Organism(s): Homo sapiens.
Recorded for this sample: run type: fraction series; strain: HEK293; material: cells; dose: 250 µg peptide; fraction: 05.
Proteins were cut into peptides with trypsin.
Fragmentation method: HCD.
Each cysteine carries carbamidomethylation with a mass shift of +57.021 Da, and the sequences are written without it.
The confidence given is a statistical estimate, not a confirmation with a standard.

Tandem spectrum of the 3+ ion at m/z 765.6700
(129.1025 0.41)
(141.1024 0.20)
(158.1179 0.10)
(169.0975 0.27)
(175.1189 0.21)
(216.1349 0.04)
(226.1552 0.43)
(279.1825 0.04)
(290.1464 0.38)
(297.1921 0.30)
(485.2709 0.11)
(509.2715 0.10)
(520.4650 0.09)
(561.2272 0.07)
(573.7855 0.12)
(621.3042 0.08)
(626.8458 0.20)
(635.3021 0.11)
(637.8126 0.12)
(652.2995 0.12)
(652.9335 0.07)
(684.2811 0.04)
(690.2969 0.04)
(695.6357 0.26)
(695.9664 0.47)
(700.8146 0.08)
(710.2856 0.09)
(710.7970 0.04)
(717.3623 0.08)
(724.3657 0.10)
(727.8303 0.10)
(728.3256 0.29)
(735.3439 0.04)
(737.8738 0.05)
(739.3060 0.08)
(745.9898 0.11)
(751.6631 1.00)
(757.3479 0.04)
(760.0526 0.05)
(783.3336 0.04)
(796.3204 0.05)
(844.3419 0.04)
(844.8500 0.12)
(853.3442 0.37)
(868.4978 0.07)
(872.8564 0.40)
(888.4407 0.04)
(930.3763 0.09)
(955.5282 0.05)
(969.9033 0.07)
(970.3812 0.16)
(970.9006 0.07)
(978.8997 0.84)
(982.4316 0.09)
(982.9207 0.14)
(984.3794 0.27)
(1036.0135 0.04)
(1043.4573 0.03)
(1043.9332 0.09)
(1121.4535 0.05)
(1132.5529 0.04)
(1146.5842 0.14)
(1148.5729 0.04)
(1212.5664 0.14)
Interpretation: (+42.01)-APKPDGPGGGPGGSHMGGNYGDDR
Est. probability: 0.90
Modified residues: acetylation on the N-terminus
Elemental formula: C94H139N31O35S
Mass error: +4.8 ppm
Intensity explained: 40%
Precursor neutral mass: 2293.988 Da
What each peak is:
978.90 y21^2
695.97 y22^3+i
872.86 y19^2
290.15 y2
853.34 y8
984.38 y9
695.64 y22^3
175.12 y1
970.38 y21-NH3^2
710.29 y14^2
930.38 y20^2
739.31 y6
969.90 y21-H2O^2
652.93 y21^3
561.23 y10^2
1121.45 y10
796.32 y7
844.34 y18^2